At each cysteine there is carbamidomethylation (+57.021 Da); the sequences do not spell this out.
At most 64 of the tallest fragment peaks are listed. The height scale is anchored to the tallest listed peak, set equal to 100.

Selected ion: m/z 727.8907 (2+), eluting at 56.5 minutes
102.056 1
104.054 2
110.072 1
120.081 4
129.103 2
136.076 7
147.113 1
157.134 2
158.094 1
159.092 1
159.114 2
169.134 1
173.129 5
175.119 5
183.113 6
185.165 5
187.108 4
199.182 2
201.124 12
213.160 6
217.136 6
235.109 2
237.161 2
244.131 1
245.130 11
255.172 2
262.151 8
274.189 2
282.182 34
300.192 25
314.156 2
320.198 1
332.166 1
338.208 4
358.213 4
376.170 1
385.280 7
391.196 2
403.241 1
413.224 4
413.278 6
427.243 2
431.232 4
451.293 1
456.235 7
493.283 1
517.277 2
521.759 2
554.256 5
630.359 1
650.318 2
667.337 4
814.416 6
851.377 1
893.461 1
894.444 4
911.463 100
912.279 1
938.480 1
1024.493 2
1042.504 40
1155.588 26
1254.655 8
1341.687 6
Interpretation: ISVIMPFLYESR (prob. 0.99)
Calculated mass: 1453.7639 Da | Error: +2.0 ppm | Share of listed intensity explained: 90% | Bond coverage: 11 of 11 | From protein: ribose-phosphate diphosphokinase (prs, B0MG66) | Residues: 24-35 | Organism: Anaerostipes caccae
Ions assigned:
102.056 1 Imm-E
104.054 2 Imm-M
110.072 1 ?
120.081 4 Imm-F
129.103 2 ?
136.076 7 Imm-Y
147.113 1 ?
157.134 2 ?
158.094 1 y1-NH3
159.092 1 ?
159.114 2 internal-SV-CO
169.134 1 ?
173.129 5 a2
175.119 5 y1
183.113 6 b2-H2O
185.165 5 internal-VI-CO
187.108 4 internal-SV
199.182 2 ?
201.124 12 b2
213.160 6 internal-VI
217.136 6 internal-IM-CO
235.109 2 ?
237.161 2 ?
244.131 1 ?
245.130 11 internal-IM
255.172 2 ?
262.151 8 y2
274.189 2 ?
282.182 34 b3-H2O
300.192 25 b3
314.156 2 ?
320.198 1 ?
332.166 1 ?
338.208 4 ?
358.213 4 internal-PFL
376.170 1 internal-MPF
385.280 7 a4
391.196 2 y3
403.241 1 ?
413.224 4 ?
413.278 6 b4
427.243 2 ?
431.232 4 internal-SVIM
451.293 1 ?
456.235 7 y7^2
493.283 1 ?
517.277 2 ?
521.759 2 y8^2
554.256 5 y4
630.359 1 ?
650.318 2 y5-NH3
667.337 4 y5
814.416 6 y6
851.377 1 ?
893.461 1 y7-H2O
894.444 4 y7-NH3
911.463 100 y7
912.279 1 ?
938.480 1 ?
1024.493 2 y8-H2O
1042.504 40 y8
1155.588 26 y9
1254.655 8 y10
1341.687 6 y11

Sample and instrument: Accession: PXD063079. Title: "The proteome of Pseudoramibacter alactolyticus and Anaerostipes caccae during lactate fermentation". Organisms in this study: Anaerostipes caccae and Pseudoramibacter alactolyticus. Sample conditions: material: cells; time: mid-exponential phase. Protein digestion was performed with trypsin. Fragmentation by HCD; spectra measured on Q Exactive.